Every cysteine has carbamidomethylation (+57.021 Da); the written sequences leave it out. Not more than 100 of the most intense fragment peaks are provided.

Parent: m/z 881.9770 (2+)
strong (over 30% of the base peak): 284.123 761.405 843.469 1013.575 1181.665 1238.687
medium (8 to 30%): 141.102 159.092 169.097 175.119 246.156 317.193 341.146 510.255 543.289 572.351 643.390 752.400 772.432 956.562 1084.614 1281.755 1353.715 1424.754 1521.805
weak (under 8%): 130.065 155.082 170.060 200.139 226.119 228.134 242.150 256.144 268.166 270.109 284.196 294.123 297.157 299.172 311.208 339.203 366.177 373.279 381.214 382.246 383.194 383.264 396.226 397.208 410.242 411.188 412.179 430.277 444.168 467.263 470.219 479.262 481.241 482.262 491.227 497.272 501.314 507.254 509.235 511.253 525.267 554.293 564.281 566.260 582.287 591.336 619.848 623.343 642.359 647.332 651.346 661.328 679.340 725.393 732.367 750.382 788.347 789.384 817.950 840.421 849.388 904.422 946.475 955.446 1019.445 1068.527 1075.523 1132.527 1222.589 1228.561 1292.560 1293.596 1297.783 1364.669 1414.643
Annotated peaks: {"int(PA-CO)": 141.10, "int(GP)": 155.08, "int(PA)": 169.10, "y(1)": 175.12, "int(GPA)": 226.12, "b(3)": 242.15, "y(2)": 246.16, "int(GLP)": 268.17, "int(DGP)": 270.11, "int(PAD)": 284.12, "a(4)": 311.21, "y(3)": 317.19, "b(4)": 339.20, "int(PADG)": 341.15, "a(5)": 382.25, "int(LPAD)": 397.21, "b(5)": 410.24, "y(4)": 430.28, "a(6)": 497.27, "y(5)": 501.31, "b(6)-H2O": 507.25, "int(PADGPA)": 509.24, "b(6)": 525.27, "a(7)": 554.29, "b(7)-H2O": 564.28, "y(6)": 572.35, "b(7)": 582.29, "y(13) 2+": 591.34, "y(14) 2+": 619.85, "y(7)": 643.39, "a(8)": 651.35, "b(8)-H2O": 661.33, "b(8)": 679.34, "b(9)-H2O": 732.37, "b(9)": 750.38, "y(17)-H2O 2+": 752.40, "y(17) 2+": 761.41, "y(8)": 772.43, "b(10)-H2O": 789.38, "y(18) 2+": 817.95, "y(9)": 843.47, "y(10)": 956.56, "y(11)": 1013.58, "y(12)": 1084.61, "y(13)": 1181.67, "y(14)": 1238.69, "y(15)": 1353.72, "y(16)": 1424.75, "y(17)": 1521.81}
Peptide: AGLPADGPAGLAEAAALAAR (99%)
PTMs: none
Calculated mass: 1761.9373 Da
Explained intensity: 72%
Bonds covered: 18 of 19
Protein match: methylmalonyl-CoA mutase (mutA, Q0RFZ7)
Organism: Frankia alni
Residues the ladder does not order: A1-G2
Probable co-eluting peptide: WPWCLDDM[Oxidation]VPEAAR, charge 2, m/z 881.39; its peaks: b(3) 470.22, y(5) 543.29, y(6) 642.36, y(8) 904.42, y(9) 1019.45, y(10) 1132.53, y(11) 1292.56

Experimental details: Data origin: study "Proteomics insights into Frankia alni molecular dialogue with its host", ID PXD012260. The sample originates from Frankia alni ACN14a. Proteins briefly run into SDS-PAGE, excised as a single band, trypsin-digested; peptides analysed by nanoLC-MS/MS on a Q Exactive HF. Conditions of this sample: strain: ACN14a. Digest: trypsin.